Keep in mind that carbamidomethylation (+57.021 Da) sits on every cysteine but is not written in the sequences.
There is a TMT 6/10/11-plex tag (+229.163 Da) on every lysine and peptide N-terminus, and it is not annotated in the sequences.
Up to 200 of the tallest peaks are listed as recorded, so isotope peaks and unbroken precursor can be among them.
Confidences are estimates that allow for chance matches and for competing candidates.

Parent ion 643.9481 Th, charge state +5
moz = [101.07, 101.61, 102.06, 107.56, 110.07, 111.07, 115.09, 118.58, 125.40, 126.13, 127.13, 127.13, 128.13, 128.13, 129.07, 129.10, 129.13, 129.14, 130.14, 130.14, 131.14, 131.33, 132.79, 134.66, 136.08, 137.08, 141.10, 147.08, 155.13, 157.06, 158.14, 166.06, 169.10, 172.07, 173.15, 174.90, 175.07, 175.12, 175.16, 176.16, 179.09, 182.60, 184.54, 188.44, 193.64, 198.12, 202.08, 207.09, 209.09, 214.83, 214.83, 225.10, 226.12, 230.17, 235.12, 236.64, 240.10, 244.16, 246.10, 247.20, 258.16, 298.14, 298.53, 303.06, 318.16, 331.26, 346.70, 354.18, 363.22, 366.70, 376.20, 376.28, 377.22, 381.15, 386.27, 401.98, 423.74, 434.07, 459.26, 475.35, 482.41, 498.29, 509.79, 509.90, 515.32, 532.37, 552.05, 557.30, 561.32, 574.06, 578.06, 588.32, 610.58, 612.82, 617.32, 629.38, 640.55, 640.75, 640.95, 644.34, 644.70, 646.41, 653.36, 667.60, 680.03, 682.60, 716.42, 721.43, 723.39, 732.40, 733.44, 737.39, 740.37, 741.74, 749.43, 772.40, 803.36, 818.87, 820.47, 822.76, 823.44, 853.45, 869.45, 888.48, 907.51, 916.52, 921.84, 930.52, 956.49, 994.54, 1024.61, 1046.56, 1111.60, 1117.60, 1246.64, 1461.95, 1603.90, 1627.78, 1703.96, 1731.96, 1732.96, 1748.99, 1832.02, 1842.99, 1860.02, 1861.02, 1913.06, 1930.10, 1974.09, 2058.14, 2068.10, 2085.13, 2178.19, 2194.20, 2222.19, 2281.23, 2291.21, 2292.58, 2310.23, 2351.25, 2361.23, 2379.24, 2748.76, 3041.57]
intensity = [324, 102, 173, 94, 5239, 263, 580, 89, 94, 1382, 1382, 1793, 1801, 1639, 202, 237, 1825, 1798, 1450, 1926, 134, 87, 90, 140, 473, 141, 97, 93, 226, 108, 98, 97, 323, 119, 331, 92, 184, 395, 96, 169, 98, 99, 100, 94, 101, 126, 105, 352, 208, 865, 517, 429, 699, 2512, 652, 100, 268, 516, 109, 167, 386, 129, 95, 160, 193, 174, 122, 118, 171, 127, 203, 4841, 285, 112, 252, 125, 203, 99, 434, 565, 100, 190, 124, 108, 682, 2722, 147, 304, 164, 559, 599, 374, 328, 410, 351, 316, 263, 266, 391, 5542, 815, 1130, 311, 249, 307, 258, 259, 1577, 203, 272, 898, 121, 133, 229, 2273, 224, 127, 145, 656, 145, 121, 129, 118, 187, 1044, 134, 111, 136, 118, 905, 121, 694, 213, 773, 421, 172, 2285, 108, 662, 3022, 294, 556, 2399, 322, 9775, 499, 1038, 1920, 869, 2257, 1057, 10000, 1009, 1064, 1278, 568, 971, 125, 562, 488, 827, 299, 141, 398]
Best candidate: REPHPAEAEKQQPQHSSSSNGVK
Assignment confidence: 0.99
Error: -0.3 ppm; Share of listed intensity explained: 72%; Backbone bonds with an ion: 20 of 22; From protein: Myelin expression factor 2 (MYEF2, Q9P2K5); Location: 31-53
Explained peaks:
- 101.07: imm Q
- 102.06: imm E
- 110.07: imm H
- 111.07: imm H M+1
- 126.13: reporter
- 127.13: reporter
- 127.13: reporter
- 128.13: reporter
- 128.13: reporter
- 129.13: reporter
- 129.14: reporter
- 130.14: reporter
- 130.14: reporter
- 131.14: reporter
- 141.10: int. PA-CO
- 147.08: int. SS-CO
- 157.06: int. SS-H2O
- 169.10: int. PA
- 172.07: int. NG
- 175.07: int. SS
- 193.64: b1^2+
- 198.12: int. QP-CO
- 202.08: int. SN
- 207.09: int. HS-H2O
- 225.10: int. HS
- 226.12: int. QP
- 230.17: intact tag
- 235.12: int. PH
- 258.16: b2^2+
- 298.14: int. PAE
- 354.18: int. QQP
- 366.70: b4-NH3^2+
- 376.28: y1
- 386.27: b1
- 423.74: b5^2+
- 459.26: b6^2+
- 475.35: y2
- 498.29: b2-NH3
- 515.32: b2
- 532.37: y3
- 557.30: y9-H2O^2+
- 629.38: y4-NH3
- 640.55: precursor-NH3^5+
- 640.75: precursor-NH3^5+ M+1
- 640.95: precursor-NH3^5+ M+2
- 646.41: y4
- 716.42: y5-NH3
- 721.43: a4
- 732.40: b4-NH3
- 733.44: y5
- 749.43: b4
- 820.47: y6
- 907.51: y7
- 930.52: b12^2+
- 994.54: y8
- 1046.56: b7
- 1111.60: b15^2+
- 1117.60: b8
- 1246.64: b9
- 1603.90: b10
- 1703.96: a11
- 1731.96: b11
- 1732.96: b11 M+1
- 1832.02: a12
- 1842.99: b12-NH3
- 1860.02: b12
- 1861.02: b12 M+1
- 2068.10: b14-NH3
- 2085.13: b14
- 2194.20: a15
- 2222.19: b15
- 2291.21: b16-H2O
- 2379.24: b17-NH3

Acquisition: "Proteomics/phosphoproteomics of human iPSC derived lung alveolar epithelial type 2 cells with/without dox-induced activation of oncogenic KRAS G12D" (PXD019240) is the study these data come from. Biological source: Homo sapiens. Enzyme: trypsin. MS instrument: Q Exactive HF-X. Fragments with a clear isotope pattern were recalculated as singly charged ions.